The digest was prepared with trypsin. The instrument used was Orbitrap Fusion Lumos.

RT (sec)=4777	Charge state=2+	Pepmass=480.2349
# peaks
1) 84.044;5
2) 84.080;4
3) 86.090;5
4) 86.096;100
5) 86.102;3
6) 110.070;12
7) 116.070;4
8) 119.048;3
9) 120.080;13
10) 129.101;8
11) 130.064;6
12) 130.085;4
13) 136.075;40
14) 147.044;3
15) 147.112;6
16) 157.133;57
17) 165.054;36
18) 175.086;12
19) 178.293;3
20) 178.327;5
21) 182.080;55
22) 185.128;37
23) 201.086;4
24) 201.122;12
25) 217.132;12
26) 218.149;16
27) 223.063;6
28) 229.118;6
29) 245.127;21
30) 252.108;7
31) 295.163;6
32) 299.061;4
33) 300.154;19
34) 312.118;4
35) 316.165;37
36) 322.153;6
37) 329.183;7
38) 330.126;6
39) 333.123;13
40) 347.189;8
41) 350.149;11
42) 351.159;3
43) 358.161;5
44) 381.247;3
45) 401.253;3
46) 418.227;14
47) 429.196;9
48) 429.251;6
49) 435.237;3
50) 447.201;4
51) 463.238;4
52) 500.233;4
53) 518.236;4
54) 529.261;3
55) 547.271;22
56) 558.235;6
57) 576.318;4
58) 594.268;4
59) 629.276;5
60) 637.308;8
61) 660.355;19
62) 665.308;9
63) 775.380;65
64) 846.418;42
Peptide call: YWPFALY - fairly high, 95%
Mods: none
Elemental formula: C52H62N8O10
Theoretical neutral mass: 958.4589 Da
Precursor mass error: -3.8 ppm
Matched intensity: 34%
Cleavages seen: 5 of 6
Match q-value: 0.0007
Precursor neutral mass: 958.455 Da
Marked peaks: imm L/I 86.096, imm F 120.080, imm Y 136.075, y1 182.080, y2 295.163, int. PFA 316.165, a2 322.153, b2 350.149, int. PFAL 429.251, b3 447.201, b4 594.268, a5 637.308, b5 665.308
Probable second peptide in the scan: LADIEAEAK (2+), giving y1 147.112, b2 185.128, y2 218.149, b3 300.154, y3 347.189, y4 418.227, y5 547.271, y6 660.355, y7 775.380, y8 846.418